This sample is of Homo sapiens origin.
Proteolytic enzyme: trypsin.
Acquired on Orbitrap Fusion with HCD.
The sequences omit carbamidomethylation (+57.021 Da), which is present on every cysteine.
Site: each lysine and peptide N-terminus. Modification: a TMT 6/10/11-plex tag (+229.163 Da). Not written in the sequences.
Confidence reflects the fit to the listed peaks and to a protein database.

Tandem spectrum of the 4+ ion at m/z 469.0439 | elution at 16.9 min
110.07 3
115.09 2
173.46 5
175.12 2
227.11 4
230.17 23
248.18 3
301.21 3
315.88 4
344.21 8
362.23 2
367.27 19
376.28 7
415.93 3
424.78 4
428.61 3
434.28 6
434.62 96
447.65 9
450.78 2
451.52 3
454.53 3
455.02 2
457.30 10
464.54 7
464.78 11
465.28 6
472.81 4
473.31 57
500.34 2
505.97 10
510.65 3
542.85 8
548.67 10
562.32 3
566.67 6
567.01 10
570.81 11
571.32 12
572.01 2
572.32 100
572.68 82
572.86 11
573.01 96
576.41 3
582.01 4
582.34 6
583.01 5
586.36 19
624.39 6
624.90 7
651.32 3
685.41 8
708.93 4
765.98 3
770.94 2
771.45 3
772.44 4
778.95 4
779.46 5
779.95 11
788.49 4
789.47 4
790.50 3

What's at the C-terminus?
Lysine, symbol K.

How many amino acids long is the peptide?
The peptide is 10 residues long.

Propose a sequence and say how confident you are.
NLDISRPDKK
ID confidence: almost certain, 99%

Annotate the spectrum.
230.17	tag ion
315.88	y(4)+++
344.21	b(1)
367.27	y(2)++
376.28	y(1)
424.78	y(3)++
434.62	y(7)+++
457.30	b(2)
464.54	precursor-H2O++++
473.31	y(4)++
510.65	y(9)+++
542.85	y(5)-NH3++
570.81	b(8)++
571.32	b(8)++ M+1
572.32	b(3)
586.36	y(6)-NH3++
685.41	b(4)
708.93	y(8)++
772.44	b(5)